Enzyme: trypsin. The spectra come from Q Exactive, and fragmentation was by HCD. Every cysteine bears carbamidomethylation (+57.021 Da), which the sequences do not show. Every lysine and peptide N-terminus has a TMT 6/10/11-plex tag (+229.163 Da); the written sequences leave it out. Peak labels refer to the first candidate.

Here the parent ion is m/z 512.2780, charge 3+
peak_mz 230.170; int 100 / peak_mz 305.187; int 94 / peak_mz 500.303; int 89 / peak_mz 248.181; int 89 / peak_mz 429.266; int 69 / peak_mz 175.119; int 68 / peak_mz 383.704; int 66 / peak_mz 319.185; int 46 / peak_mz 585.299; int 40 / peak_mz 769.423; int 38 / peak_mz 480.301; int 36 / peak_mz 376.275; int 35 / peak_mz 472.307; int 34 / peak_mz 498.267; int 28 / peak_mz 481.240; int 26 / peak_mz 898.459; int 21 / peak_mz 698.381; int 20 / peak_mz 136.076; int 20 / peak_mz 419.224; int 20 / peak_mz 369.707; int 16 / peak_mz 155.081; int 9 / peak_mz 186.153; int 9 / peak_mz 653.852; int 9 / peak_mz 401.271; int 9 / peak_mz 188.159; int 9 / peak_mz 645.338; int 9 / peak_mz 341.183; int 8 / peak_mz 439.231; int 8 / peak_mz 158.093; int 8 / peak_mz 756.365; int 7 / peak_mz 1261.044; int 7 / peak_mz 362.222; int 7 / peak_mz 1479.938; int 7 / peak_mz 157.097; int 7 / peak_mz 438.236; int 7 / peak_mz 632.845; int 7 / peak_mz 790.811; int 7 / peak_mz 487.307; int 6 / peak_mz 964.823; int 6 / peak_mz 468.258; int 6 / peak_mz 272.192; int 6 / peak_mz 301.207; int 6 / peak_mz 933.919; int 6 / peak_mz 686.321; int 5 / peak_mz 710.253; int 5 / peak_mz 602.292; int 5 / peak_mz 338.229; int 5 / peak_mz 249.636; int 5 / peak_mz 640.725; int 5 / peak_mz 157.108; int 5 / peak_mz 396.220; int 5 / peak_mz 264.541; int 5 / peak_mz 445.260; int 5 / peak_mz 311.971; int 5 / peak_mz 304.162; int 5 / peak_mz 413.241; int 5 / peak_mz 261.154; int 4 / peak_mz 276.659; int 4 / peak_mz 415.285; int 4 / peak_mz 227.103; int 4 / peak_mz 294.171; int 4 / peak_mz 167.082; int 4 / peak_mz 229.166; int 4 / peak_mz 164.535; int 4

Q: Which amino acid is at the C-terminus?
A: Arginine, R.

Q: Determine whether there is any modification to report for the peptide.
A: No, none.

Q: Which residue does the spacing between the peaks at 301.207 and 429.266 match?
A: The gap amounts to 128.059; the matching residue is glutamine (Q) at residue mass 128.059.

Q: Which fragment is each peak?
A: 175.119 [y1]; 304.162 [y2]; 498.267 [y4]; 249.636 [y4++]; 585.299 [y5]; 698.381 [y6]; 769.423 [y7]; 898.459 [y8]; 301.207 [b1]; 429.266 [b2]; 500.303 [b3]; 319.185 [b4++]; 383.704 [b5++]; 419.224 [b6++]; 157.108 [y1-H2O]; 158.093 [y1-NH3]; 481.240 [y4-NH3]; 341.183 [y6-NH3++]; 401.271 [a2]; 472.307 [a3]; 227.103 [PE internal]; 230.170 [tag ion]

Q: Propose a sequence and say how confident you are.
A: AQAHEALSPPER
Confidence: confident

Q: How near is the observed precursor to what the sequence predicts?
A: The calculated m/z is 512.2774, so the error is +1.3 ppm.

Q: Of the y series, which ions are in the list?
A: y1, y2, y4, y5, y6, y7 and y8.